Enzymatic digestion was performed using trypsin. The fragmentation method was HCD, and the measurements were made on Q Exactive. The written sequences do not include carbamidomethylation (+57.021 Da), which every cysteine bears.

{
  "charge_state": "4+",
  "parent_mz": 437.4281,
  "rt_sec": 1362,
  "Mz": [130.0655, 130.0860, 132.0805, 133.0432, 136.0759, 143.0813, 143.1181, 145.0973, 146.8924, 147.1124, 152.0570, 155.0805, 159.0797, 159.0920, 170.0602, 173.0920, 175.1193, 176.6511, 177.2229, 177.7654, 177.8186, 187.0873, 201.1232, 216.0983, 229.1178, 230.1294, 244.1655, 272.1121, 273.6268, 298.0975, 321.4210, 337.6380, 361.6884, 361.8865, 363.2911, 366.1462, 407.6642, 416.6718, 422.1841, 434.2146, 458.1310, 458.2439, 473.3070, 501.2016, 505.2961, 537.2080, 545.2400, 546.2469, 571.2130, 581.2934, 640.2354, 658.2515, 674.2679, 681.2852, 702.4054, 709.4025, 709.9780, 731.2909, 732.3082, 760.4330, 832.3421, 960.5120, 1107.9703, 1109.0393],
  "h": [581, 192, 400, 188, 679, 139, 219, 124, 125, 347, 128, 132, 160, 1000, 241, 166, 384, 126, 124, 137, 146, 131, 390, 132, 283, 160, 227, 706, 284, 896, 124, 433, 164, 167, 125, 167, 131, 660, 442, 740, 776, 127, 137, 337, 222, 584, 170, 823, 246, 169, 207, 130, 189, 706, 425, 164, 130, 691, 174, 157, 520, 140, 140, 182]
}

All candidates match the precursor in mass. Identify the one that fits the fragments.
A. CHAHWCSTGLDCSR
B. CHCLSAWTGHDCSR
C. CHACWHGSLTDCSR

CHCLSAWTGHDCSR, candidate B.

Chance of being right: 99%
Annotation: a1 (133.0432); immonium W (159.0920); y1 (175.1193); LS internal (201.1232); b2 (298.0975); y5(2+) (337.6380); y6(2+) (366.1462); y7-H2O(2+) (407.6642); y7(2+) (416.6718); y3 (422.1841); b3 (458.1310); LSAW internal (458.2439); y8-NH3(2+) (501.2016); y4 (537.2080); y9(2+) (545.2400); b4 (571.2130); b5-H2O (640.2354); b5 (658.2515); y5 (674.2679); y6 (731.2909); y7 (832.3421)